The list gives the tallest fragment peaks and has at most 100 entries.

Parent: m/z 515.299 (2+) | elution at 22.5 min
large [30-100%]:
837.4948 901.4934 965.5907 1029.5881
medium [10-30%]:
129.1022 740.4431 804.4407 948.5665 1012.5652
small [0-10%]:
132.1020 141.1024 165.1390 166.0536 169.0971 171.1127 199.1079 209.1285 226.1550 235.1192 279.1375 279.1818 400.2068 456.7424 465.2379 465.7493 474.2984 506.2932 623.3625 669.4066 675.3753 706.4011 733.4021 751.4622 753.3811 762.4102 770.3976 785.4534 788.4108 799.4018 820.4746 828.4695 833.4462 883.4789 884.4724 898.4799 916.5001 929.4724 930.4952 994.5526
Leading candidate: KPAGRIQM[+15.9949]L
Assignment confidence: 99%
Lower-ranked matches: none close
Matched intensity: 66%
Cleavages seen: 5 of 8
Source protein: Peptidyl-prolyl cis-trans isomerase E (PPIE, Q9UNP9)
Residues: 151-159
Measured neutral mass: 1028.583 Da
Peak identities: 132.10: y1, 279.14: y2, 733.40: y6, 804.44: y7, 901.49: y8, 226.16: b2, 751.46: b7, 669.41: y6-CH4SO, 740.44: y7-CH4SO, 837.49: y8-CH4SO, 884.47: y8-NH3, 209.13: b2-NH3, 279.18: b3-H2O, 169.10: b4-NH3++, 506.29: precursor-H2O++, 1029.59: precursor, 623.36: internal PAGRIQ

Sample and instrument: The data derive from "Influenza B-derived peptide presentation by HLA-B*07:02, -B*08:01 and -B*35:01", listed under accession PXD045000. Taxonomy: Homo sapiens. Recorded for this sample: strain: C1R.B*07:02; material: B-lymphoblastoid cells; genotype: transfected with HLA-B*07:02; treatment: uninfected; extract: HLA class I peptides immunopurified with W6/32 antibody; fraction: pool 6. Take into account that no protease digestion was applied to these peptides. Acquisition was done on Q Exactive.